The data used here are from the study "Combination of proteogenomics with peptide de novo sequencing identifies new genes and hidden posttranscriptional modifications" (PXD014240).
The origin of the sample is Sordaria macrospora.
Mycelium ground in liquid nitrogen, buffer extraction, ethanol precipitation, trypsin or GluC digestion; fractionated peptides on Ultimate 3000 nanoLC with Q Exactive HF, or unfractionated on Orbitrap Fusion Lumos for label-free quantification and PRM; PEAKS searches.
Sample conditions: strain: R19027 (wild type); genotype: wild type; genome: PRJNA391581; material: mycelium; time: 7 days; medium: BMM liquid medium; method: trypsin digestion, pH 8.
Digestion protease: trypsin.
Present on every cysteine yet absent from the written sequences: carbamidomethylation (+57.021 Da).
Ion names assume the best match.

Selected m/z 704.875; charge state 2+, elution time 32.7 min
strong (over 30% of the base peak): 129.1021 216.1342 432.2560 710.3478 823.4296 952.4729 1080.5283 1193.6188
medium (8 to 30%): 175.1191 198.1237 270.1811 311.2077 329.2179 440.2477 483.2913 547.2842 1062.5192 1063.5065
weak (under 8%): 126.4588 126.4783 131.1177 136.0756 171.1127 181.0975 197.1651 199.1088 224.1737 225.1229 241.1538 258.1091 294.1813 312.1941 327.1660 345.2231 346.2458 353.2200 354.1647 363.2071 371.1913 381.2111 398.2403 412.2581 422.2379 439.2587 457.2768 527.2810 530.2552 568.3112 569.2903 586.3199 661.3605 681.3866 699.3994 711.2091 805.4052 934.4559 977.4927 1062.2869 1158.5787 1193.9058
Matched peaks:
m/z 175.12: y1+
m/z 345.22: y3+
m/z 432.26: y4+
m/z 547.28: y5+
m/z 710.35: y6+
m/z 823.43: y7+
m/z 952.47: y8+
m/z 1080.53: y9+
m/z 1193.62: y10+
m/z 661.36: y11++
m/z 216.13: b2+
m/z 329.22: b3+
m/z 457.28: b4+
m/z 586.32: b5+
m/z 699.40: b6+
m/z 977.49: b8+
m/z 530.26: y5-NH3+
m/z 934.46: y8-H2O+
m/z 1062.52: y9-H2O+
m/z 1063.51: y9-NH3+
m/z 198.12: b2-H2O+
m/z 199.11: b2-NH3+
m/z 311.21: b3-H2O+
m/z 312.19: b3-NH3+
m/z 440.25: b4-NH3+
m/z 568.31: b5-H2O+
m/z 569.29: b5-NH3+
m/z 681.39: b6-H2O+
m/z 171.11: internal GI
m/z 258.11: internal QE
m/z 371.19: internal LQE
m/z 136.08: imm(Y)
Peptide matches: {"SKLQEIYDSGIR": "99%"}
Modifications: none
Formula: C61H101N17O21
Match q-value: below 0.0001
From protein: 5-oxoprolinase (SMACR_03136, A0A8S8ZXX1)
Organism: Sordaria macrospora
Precursor neutral mass: 1407.735 Da
Order not shown by the fragments: G10-I11